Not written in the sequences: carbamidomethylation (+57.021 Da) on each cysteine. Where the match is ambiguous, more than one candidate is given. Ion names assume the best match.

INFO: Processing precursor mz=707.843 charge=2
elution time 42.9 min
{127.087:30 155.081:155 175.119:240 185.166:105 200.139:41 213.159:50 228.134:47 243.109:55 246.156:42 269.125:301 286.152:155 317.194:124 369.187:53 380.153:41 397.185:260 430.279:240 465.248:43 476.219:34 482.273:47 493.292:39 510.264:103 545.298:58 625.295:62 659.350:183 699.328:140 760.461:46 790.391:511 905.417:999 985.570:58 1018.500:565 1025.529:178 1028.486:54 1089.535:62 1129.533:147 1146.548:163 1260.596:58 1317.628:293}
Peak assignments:
ion	m/z
a2	127.087
b2	155.081
y1	175.119
int(NQ)	243.109
y2	246.156
b3	269.125
y3	317.194
a4	369.187
b4-NH3	380.153
b4	397.185
y4	430.279
a5	482.273
b5	510.264
y5	545.298
b6	625.295
y6	659.350
precursor-NH3^2	699.328
y7	790.391
y8	905.417
y9	1018.500
y10-NH3	1129.533
y10	1146.548
y11	1260.596
y12	1317.628
Rank 1: PGNQLDMNDLAAR
Posterior probability: 0.99
Chemical formula: C57H95N19O21S | Monoisotopic mass: 1413.6671 Da | From protein: Transcription-repair-coupling factor (mfd, Q577X8) | Location: 143-155 | Measured neutral mass: 1413.671 Da | Order not shown by the fragments: none

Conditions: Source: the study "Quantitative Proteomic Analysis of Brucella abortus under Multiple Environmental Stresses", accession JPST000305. Organism of origin: Brucella abortus. Recorded for this sample: strain: 104-M; material: cells. Peptides were generated by digestion with trypsin. Acquired on Q Exactive.